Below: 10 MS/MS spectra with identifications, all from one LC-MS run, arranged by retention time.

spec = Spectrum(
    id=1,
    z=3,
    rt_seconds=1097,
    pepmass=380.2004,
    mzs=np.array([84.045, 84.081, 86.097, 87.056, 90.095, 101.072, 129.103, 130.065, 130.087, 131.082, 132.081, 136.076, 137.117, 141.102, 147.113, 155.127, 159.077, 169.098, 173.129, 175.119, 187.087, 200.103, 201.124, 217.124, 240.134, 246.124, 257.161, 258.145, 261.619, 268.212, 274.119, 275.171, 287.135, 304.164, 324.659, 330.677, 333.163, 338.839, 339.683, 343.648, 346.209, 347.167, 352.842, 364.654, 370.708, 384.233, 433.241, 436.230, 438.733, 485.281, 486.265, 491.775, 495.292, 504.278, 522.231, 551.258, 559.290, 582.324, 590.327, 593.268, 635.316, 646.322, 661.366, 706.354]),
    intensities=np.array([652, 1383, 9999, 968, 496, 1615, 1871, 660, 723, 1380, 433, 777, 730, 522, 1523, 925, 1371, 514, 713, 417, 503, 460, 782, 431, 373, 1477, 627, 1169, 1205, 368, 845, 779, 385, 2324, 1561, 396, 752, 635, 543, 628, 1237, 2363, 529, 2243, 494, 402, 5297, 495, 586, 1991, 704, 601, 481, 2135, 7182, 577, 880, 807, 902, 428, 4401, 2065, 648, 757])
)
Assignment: YRSDLASAQK
Posterior probability: 0.99
Other candidates: none
Formula: C48H79N15O17
Precursor error: +1.3 ppm
Intensity explained: 59%
Cleavages seen: 6 of 9
Neutral mass: 1137.579 Da
Peak assignments:
86.097  imm. L/I
522.231  b(4)
433.241  y(4)
635.316  b(5)
504.278  y(5)
129.103  y(1)-H2O
101.072  imm. Q
147.113  y(1)
84.081  imm. K-NH3
131.082  internal AS-CO
159.077  internal AS
346.209  y(3)
261.619  b(4)^2
258.145  y(2)-NH3
275.171  y(2)
136.076  imm. Y
706.354  b(6)
130.087  y(1)-NH3
486.265  y(5)-H2O
84.045  imm. Q-NH3
257.161  y(2)-H2O
200.103  internal AQ
217.124  y(4)^2
287.135  internal SAQ

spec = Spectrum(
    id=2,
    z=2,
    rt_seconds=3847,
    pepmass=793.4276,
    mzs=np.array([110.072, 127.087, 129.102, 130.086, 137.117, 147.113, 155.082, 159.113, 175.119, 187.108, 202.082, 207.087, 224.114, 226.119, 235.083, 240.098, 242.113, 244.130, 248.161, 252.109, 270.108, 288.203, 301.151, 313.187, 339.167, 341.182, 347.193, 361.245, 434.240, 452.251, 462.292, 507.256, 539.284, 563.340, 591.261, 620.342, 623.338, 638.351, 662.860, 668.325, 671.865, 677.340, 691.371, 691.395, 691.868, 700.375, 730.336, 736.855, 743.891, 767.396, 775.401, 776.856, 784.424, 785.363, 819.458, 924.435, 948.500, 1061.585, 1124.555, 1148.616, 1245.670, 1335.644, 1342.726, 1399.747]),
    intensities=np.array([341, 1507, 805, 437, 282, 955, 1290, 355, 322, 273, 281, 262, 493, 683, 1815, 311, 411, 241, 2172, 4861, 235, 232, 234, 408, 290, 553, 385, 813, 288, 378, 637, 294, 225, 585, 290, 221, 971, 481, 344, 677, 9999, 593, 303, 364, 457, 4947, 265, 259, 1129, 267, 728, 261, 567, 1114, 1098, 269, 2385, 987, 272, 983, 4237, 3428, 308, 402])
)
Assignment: VSGPPSLEQQTTITK
Posterior probability: 0.99
Other candidates: none
Formula: C68H116N18O25
Precursor error: +3.0 ppm
Intensity explained: 70%
Cleavages seen: 14 of 14
Protein: LD38433p (Dmel\CG5112, Q9VBQ5)
Neutral mass: 1584.841 Da
Peak assignments:
671.865  y(12)^2
700.375  y(13)^2
1245.670  y(11)
948.500  y(8)
248.161  y(2)
127.087  internal GP-CO
155.082  internal GP
743.891  y(14)^2
819.458  y(7)
1061.585  y(9)
1148.616  y(10)
623.338  y(11)^2
147.113  y(1)
361.245  y(3)
129.102  y(1)-H2O
226.119  b(3)-H2O
462.292  y(4)
563.340  y(5)
784.424  prec-H2O^2
341.182  b(4)
638.351  b(7)
691.868  y(13)-NH3^2
130.086  y(1)-NH3
242.113  internal SGP
313.187  a(4)
1399.747  y(13)
691.395  y(6)
159.113  a(2)
662.860  y(12)-H2O^2
1342.726  y(12)
691.371  y(13)-H2O^2
507.256  b(6)-H2O
339.167  internal SGPP
187.108  b(2)
1124.555  b(11)
767.396  b(8)
244.130  b(3)
620.342  b(7)-H2O
Apparently also in the isolation window: NHPNSLSFVEDAEK [z=2] - b(2) 252.109, y(3) 347.193, y(5) 591.261, y(8) 924.435, y(12) 1335.644

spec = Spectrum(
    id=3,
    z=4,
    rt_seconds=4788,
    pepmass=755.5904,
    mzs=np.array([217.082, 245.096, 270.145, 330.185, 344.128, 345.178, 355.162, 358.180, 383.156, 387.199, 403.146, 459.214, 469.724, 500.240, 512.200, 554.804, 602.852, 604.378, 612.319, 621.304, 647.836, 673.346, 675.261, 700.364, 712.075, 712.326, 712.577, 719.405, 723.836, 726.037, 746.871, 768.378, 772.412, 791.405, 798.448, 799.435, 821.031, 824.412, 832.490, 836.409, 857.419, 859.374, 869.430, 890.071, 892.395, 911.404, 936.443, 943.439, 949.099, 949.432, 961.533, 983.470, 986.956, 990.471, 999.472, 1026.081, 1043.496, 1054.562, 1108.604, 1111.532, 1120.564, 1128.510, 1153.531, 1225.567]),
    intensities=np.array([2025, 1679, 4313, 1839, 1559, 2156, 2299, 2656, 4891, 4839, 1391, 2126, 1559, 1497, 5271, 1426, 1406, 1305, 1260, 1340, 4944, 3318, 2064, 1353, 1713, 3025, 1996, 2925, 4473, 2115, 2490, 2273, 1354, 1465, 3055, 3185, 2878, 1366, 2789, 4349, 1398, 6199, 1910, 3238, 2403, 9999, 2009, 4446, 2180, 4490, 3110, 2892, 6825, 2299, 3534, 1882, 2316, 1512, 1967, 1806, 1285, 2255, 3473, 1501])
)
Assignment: SSLGVDC(+125.05)M(+15.99)LSGDSDM(+15.99)KSHNVVESLHSK
Posterior probability: 0.90
Other candidates: none
Formula: C122H199N35O48S3
Precursor error: -1.5 ppm
Intensity explained: 35%
Cleavages seen: 11 of 26
Neutral mass: 3018.332 Da
Peak assignments:
911.404  y(24)^3
986.956  y(18)^2
859.374  y(22)^3
949.432  y(25)^3 13C
943.439  y(17)^2
270.145  b(3)-H2O
799.435  y(7)
712.326  y(25)^4 13C
821.031  y(21)^3
892.395  y(23)^3
1043.496  y(19)^2
949.099  y(25)^3
345.178  b(4)
712.577  y(25)^4 13C2
712.075  y(25)^4
857.419  y(15)^2
700.364  y(6)
Apparently also in the isolation window: SEADFEIDTSKLR [z=2] - b(2) 217.082, b(4) 403.146, y(5) 604.378, y(6) 719.405, y(7) 832.490, y(8) 961.533, y(9) 1108.604

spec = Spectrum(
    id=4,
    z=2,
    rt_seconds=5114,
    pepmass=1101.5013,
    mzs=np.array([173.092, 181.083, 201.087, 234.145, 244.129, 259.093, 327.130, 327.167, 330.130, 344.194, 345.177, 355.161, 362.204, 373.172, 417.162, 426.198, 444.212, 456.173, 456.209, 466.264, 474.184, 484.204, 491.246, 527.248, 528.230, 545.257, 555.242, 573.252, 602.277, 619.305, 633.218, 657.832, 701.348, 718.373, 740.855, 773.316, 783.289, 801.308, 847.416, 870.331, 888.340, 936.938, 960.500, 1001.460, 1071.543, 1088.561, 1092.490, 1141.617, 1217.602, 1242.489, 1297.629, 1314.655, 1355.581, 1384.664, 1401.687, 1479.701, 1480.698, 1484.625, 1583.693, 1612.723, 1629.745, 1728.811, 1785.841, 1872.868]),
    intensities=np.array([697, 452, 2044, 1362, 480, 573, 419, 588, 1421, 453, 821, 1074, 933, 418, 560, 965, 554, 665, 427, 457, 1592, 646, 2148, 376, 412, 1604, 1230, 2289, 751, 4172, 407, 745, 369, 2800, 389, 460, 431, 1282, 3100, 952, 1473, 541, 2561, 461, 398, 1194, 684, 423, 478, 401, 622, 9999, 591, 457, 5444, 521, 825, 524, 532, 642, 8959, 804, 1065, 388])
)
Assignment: AEESGVC(+125.05)SPEQLEVQEQSK
Posterior probability: 0.99
Other candidates: none
Formula: C90H144N24O38S
Precursor error: +3.9 ppm
Intensity explained: 89%
Cleavages seen: 16 of 18
Protein: Protein misato (mst, O01939)
Neutral mass: 2200.988 Da
Peak assignments:
1314.655  y(11)
1629.745  y(13)
1401.687  y(12)
619.305  y(5)
847.416  y(7)
718.373  y(6)
960.500  y(8)
573.252  b(6)
491.246  y(4)
201.087  b(2)
545.257  a(6)
474.184  b(5)
888.340  b(8)
330.130  b(3)
234.145  y(2)
801.308  b(7)
555.242  b(6)-H2O
1088.561  y(9)
355.161  internal PEQ
1785.841  y(15)
870.331  b(8)-H2O
362.204  y(3)
345.177  y(3)-NH3
1728.811  y(14)
602.277  y(5)-NH3
657.832  y(11)^2
173.092  a(2)
1092.490  prec-H2O^2
456.173  b(5)-H2O
1612.723  y(13)-NH3
1297.629  y(11)-NH3
1355.581  b(12)
259.093  internal EE
417.162  b(4)
936.938  y(16)^2
1583.693  b(14)
1484.625  b(13)
244.129  internal SGV
1217.602  y(10)
1001.460  y(17)^2
773.316  a(7)
1384.664  y(12)-NH3
344.194  y(3)-H2O
373.172  internal ESGV
1242.489  b(11)
1872.868  y(16)
701.348  y(12)^2

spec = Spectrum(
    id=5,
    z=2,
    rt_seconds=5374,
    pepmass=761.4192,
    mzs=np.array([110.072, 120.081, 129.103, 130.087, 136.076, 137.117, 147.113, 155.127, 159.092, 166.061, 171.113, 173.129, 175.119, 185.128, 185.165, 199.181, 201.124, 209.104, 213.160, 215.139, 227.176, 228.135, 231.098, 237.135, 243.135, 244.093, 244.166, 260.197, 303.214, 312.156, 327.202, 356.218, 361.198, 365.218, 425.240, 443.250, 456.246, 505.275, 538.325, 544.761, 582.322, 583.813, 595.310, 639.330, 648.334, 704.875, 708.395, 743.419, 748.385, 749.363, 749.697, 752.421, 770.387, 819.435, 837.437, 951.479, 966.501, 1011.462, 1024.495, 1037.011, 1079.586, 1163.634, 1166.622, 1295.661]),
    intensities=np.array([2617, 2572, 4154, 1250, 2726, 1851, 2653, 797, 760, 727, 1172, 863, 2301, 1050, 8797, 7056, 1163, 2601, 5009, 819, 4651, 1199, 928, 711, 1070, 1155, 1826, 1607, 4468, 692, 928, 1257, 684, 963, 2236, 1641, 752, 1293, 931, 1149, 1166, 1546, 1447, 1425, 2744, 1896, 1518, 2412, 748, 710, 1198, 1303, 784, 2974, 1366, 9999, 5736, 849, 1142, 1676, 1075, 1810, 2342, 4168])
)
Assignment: IIESLFNTVSDKR
Posterior probability: 0.99
Other candidates: none
Formula: C67H112N18O22
Precursor error: +2.6 ppm
Intensity explained: 42%
Cleavages seen: 9 of 12
Protein: UDP-glucose 6-dehydrogenase (sgl, O02373)
Neutral mass: 1520.824 Da
Peak assignments:
199.181  a(2)
966.501  y(8)
227.176  b(2)
303.214  y(2)
1295.661  y(11)
819.435  y(7)
648.334  y(11)^2
120.081  imm. F
1166.622  y(10)
175.119  y(1)
425.240  b(4)-H2O
704.875  y(12)^2
443.250  b(4)
583.813  y(10)^2
639.330  y(11)-H2O^2
505.275  y(4)
356.218  b(3)
201.124  internal SL
1079.586  y(9)
243.135  internal IE
538.325  b(5)-H2O
173.129  internal SL-CO
215.139  internal IE-CO

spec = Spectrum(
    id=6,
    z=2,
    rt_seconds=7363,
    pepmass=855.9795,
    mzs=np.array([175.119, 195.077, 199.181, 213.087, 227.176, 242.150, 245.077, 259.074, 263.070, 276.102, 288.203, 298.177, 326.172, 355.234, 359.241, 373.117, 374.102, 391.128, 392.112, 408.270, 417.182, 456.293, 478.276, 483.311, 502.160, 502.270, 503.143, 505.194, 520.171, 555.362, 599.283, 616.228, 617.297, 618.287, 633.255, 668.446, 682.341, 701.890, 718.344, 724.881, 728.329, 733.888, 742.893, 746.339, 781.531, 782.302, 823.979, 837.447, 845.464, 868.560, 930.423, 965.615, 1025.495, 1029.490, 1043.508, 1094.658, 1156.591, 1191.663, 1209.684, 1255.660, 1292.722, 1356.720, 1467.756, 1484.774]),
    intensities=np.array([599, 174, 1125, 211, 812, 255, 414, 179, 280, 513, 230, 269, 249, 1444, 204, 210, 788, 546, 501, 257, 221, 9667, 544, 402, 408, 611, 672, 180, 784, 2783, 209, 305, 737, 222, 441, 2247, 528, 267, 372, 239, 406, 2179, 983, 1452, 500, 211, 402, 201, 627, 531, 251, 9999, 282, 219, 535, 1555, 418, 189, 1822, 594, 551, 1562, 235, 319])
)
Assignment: LLQM(+15.99)DEPSIIVPALR
Posterior probability: 0.99
Other candidates: none
Formula: C76H131N19O23S
Precursor error: +3.4 ppm
Intensity explained: 89%
Cleavages seen: 13 of 14
Protein: Importin subunit alpha (Pen, P52295)
Neutral mass: 1709.944 Da
Peak assignments:
965.615  y(9)
456.293  y(4)
555.362  y(5)
668.446  y(6)
733.888  y(13)-H2O^2
1209.684  y(11)
1356.720  y(12)
1094.658  y(10)
746.339  b(6)
355.234  b(3)
199.181  a(2)
742.893  y(13)^2
227.176  b(2)
374.102  internal M(+15.99)DE-H2O
520.171  internal QM(+15.99)DE
617.297  b(5)
502.270  b(4)
175.119  y(1)
1255.660  b(11)
1292.722  y(12)-CH4SO
391.128  internal QM(+15.99)D
1043.508  b(9)
868.560  y(8)
682.341  b(6)-CH4SO
276.102  internal QM(+15.99)
392.112  internal M(+15.99)DE
781.531  y(7)
1156.591  b(10)
245.077  internal DE
728.329  b(6)-H2O
483.311  y(9)^2
823.979  prec-CH4SO^2
718.344  a(6)
1484.774  y(13)
1025.495  b(9)-H2O
263.070  internal M(+15.99)D
298.177  internal PSI
242.150  internal LQ
930.423  b(8)
1467.756  y(13)-NH3
288.203  y(2)
599.283  b(5)-H2O
359.241  y(3)
1191.663  y(11)-H2O

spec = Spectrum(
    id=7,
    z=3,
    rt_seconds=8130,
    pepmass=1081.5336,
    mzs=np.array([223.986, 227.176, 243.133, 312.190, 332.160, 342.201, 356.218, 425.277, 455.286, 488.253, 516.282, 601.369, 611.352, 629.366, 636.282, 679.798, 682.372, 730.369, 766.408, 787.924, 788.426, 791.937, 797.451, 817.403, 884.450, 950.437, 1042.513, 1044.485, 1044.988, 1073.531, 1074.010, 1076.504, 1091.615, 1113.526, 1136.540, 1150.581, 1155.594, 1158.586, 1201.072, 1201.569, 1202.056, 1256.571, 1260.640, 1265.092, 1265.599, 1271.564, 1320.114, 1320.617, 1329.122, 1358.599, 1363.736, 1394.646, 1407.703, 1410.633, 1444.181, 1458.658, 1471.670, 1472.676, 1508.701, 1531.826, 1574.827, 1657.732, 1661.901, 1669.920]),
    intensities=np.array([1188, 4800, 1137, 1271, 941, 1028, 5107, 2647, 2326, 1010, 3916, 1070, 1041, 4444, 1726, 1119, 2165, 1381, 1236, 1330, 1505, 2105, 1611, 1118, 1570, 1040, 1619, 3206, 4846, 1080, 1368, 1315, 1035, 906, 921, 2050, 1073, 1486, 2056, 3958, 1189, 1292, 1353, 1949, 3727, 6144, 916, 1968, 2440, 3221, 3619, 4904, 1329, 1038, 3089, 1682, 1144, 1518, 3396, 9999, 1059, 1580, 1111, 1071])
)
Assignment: ILEVMQQEAISTNKGELSPEC(+125.05)SEIC(+125.05)LK
Posterior probability: 0.99
Other candidates: none
Formula: C138H228N34O49S3
Precursor error: +7.2 ppm
Intensity explained: 56%
Cleavages seen: 17 of 26
Protein: IGF-II mRNA-binding protein, isoform L (Imp, M9NF14)
Neutral mass: 3241.579 Da
Peak assignments:
1271.564  y(9)
356.218  b(3)
1394.646  y(23)^2
1044.988  y(17)^2 13C
227.176  b(2)
1201.569  y(20)^2 13C
1265.599  y(21)^2 13C
1508.701  y(25)^2
1358.599  y(10)
1044.485  y(17)^2
1444.181  y(24)^2
1329.122  y(22)^2
455.286  b(4)
1201.072  y(20)^2
1320.617  y(22)-NH3^2
1265.092  y(21)^2
636.282  y(9)^2
1042.513  b(9)
1657.732  y(13)
1472.676  y(11) 13C
730.369  y(5)
1256.571  y(21)-NH3^2
1471.670  y(11)
243.133  internal LE
679.798  y(10)^2
817.403  y(6)
1155.594  b(10)
950.437  y(15)^2
342.201  internal LEV
488.253  y(3)
1136.540  y(19)^2
1320.114  y(22)-H2O^2

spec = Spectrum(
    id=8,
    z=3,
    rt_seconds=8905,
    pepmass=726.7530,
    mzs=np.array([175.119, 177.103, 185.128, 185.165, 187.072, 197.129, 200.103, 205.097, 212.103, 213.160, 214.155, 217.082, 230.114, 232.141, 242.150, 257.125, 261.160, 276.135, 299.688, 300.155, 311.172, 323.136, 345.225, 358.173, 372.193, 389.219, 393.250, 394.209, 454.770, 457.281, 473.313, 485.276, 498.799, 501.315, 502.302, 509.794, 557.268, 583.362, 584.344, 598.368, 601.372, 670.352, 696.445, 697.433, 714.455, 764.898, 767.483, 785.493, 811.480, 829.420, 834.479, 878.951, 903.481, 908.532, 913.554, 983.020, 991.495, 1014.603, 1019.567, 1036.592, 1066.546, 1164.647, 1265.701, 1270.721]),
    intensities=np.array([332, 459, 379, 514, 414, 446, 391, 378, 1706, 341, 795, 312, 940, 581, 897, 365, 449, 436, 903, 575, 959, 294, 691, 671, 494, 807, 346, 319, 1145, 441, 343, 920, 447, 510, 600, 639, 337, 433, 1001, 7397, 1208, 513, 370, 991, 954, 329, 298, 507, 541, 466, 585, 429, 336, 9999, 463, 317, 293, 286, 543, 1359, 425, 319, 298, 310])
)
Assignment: QLFLVLAQTQQPNVPGVLGR
Posterior probability: 0.99
Other candidates: none
Formula: C99H164N28O27
Precursor error: +2.3 ppm
Intensity explained: 83%
Cleavages seen: 17 of 19
Protein: Complex I assembly factor Egm, mitochondrial (Egm, Q5U117)
Neutral mass: 2177.237 Da
Peak assignments:
908.532  y(9)
598.368  y(6)
212.103  internal PN
1036.592  y(10)
601.372  b(5)
454.770  y(9)^2
584.344  b(5)-NH3
697.433  y(7)
311.172  internal PNV
714.455  b(6)
230.114  internal QT
485.276  b(4)-NH3
299.688  y(6)^2
242.150  b(2)
389.219  b(3)
214.155  a(2)
345.225  y(3)
358.173  internal QTQ
502.302  b(4)
232.141  y(2)
1019.567  y(10)-NH3
811.480  y(8)
185.165  internal LV-CO
501.315  y(5)
785.493  b(7)
372.193  b(3)-NH3
913.554  b(8)
261.160  internal LF
197.129  internal VP
583.362  b(5)-H2O
200.103  internal AQ
185.128  internal LA
696.445  b(6)-H2O
257.125  internal QQ
473.313  internal LFLV
213.160  internal LV
175.119  y(1)
1164.647  y(11)
1270.721  b(11)
767.483  b(7)-H2O
1265.701  y(12)
1014.603  b(9)

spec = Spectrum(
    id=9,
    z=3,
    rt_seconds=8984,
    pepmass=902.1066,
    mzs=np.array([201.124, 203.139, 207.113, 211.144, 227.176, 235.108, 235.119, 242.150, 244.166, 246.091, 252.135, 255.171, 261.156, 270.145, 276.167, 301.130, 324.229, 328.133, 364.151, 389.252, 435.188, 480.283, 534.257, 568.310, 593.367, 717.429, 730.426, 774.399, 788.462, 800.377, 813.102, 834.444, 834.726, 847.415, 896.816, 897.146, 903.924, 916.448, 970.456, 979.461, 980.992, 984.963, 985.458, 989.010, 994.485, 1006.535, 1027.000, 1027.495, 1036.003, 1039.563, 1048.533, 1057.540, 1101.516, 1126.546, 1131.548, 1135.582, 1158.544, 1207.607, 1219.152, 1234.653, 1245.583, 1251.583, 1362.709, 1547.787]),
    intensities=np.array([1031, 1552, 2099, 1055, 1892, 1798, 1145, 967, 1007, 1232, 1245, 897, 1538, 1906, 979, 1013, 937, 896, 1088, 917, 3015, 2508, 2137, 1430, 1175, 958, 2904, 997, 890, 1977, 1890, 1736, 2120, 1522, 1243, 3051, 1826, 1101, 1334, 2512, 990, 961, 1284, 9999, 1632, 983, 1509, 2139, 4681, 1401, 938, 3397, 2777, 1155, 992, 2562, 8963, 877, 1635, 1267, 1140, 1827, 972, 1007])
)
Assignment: SFEAVPHPDVKPM(+15.99)AYANSLMNWLA
Posterior probability: 0.90
Other candidates: none
Formula: C123H182N30O35S2
Precursor error: +5.7 ppm
Intensity explained: 35%
Cleavages seen: 10 of 23
Protein: protein-serine/threonine phosphatase (PpD3, Q9VH81)
Neutral mass: 2703.298 Da
Peak assignments:
1158.544  b(21)^2
1036.003  b(19)^2
435.188  b(4)
1101.516  b(20)^2
979.461  b(18)^2
1027.495  b(19)-NH3^2
534.257  b(5)
207.113  a(2)
1251.583  b(22)^2
235.108  b(2)
203.139  y(2)
847.415  b(8)-H2O
1027.000  b(19)-H2O^2
970.456  b(18)-H2O^2
1126.546  y(20)-H2O^2
364.151  b(3)
1207.607  b(11)

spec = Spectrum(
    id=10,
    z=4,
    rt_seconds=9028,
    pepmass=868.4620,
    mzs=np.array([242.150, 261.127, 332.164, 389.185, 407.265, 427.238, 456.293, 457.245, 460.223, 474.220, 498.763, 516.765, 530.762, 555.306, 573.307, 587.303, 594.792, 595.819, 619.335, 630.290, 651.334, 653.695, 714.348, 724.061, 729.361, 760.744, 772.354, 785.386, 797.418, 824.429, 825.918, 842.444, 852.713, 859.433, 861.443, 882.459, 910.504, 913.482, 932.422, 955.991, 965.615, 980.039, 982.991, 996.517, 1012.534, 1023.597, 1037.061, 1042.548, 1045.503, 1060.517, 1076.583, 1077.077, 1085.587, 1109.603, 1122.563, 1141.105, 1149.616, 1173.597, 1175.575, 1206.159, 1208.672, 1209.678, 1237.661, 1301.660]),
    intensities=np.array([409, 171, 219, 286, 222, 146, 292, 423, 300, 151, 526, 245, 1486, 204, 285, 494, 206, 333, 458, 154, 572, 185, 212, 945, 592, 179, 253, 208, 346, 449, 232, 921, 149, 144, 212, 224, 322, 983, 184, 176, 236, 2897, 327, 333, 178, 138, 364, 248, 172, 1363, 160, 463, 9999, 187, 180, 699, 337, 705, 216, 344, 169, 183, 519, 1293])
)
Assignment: KPAADM(+15.99)VIAM(+15.99)LQPNPESRPAIGQLLNFEFLK
Posterior probability: 0.90
Other candidates: none
Formula: C156H252N40O45S2
Precursor error: +2.5 ppm
Intensity explained: 83%
Cleavages seen: 14 of 30
Protein: Serine/threonine-protein kinase polo (polo, P52304)
Neutral mass: 3469.819 Da
Peak assignments:
1085.587  y(19)^2
980.039  y(17)^2
530.762  b(10)^2
1060.517  b(10)
1301.660  b(12)
913.482  b(9)
724.061  y(19)^3
842.444  b(8)
1173.597  b(11)
1141.105  y(20)-NH3^2
729.361  b(7)
651.334  b(12)^2
1237.661  b(12)-CH4SO
587.303  b(11)^2
1077.077  y(19)-NH3^2
824.429  b(8)-H2O
457.245  b(9)^2
242.150  internal LQ
1037.061  y(18)^2
797.418  y(6)
1206.159  y(21)^2
1149.616  y(20)^2
996.517  b(10)-CH4SO
982.991  b(18)-NH3^2
910.504  y(7)
460.223  internal AM(+15.99)LQ
389.185  internal M(+15.99)LQ
407.265  y(3)
332.164  internal IAM(+15.99)
1109.603  b(11)-CH4SO
653.695  y(17)^3
1209.678  y(10) 13C
261.127  internal M(+15.99)L
1208.672  y(10)
1076.583  y(19)-H2O^2
630.290  b(6)
1023.597  y(8)

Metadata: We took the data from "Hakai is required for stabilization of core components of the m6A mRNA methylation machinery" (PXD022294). Origin (species): Drosophila melanogaster. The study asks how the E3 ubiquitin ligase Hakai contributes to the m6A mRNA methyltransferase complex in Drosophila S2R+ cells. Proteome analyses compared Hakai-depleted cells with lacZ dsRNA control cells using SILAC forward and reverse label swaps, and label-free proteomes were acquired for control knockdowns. Experimental condition: strain: S2R+; material: cells; silac mix: Hakai knockdown (heavy) vs lacZ control knockdown (light), forward. The proteins had been digested by trypsin. The spectra come from Q Exactive Plus, and fragmentation was by HCD.